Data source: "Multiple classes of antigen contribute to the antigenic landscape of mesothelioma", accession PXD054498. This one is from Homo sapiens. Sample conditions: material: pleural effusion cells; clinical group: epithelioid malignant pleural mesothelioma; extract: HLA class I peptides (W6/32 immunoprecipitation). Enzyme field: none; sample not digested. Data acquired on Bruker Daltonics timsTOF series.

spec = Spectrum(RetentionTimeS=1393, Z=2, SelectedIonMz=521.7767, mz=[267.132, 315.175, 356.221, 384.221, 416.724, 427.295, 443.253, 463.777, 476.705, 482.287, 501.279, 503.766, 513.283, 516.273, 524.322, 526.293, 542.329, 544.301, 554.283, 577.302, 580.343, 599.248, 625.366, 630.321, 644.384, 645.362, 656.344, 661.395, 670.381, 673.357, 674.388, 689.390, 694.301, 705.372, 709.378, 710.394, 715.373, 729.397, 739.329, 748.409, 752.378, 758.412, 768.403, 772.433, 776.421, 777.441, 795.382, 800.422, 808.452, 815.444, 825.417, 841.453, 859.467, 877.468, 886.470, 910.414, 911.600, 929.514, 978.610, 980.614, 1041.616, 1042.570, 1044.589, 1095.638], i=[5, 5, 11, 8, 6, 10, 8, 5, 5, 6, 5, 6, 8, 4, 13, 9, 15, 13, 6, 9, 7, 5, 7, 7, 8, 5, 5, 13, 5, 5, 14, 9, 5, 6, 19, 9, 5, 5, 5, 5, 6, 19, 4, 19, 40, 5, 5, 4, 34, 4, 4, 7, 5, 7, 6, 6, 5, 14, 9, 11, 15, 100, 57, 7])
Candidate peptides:
#1 AYVKGGLSTF 0.99
Molecular formula: C49H75N11O14 | Calculated mass: 1041.5495 Da | Share of listed intensity explained: 23% | Cleavages seen: 5 of 9 | Organism: Homo sapiens | Neutral mass: 1041.539 Da
Fragment ions:
y2: 267.132
y7: 709.378
y8: 808.452
b7: 689.390
b8: 776.421
b9: 877.468
b5-H2O: 501.279
b8-H2O: 758.412
a7: 661.395
int. KGGL: 356.221